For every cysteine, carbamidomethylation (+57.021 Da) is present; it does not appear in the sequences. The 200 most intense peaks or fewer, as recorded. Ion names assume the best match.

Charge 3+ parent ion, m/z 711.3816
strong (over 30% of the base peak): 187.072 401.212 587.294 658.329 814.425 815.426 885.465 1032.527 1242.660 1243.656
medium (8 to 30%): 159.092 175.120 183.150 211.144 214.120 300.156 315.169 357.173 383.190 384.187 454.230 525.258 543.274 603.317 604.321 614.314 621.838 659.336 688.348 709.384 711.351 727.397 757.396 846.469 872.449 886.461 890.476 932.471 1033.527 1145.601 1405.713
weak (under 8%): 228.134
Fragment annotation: no assignments
Hits: not identified

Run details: Sample from Burkholderia sp. H5.7(2011). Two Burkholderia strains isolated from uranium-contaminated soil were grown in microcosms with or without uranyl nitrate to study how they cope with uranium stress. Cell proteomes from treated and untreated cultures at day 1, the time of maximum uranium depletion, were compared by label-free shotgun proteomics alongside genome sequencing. Sample details: strain: SRS-46; genome: SAMN08567954; material: cells; treatment: untreated (no uranium); dose: 0 µM uranium; time: 1 day; medium: 4 M medium with 0.04% yeast extract. Enzyme: trypsin. Spectra from Q Exactive.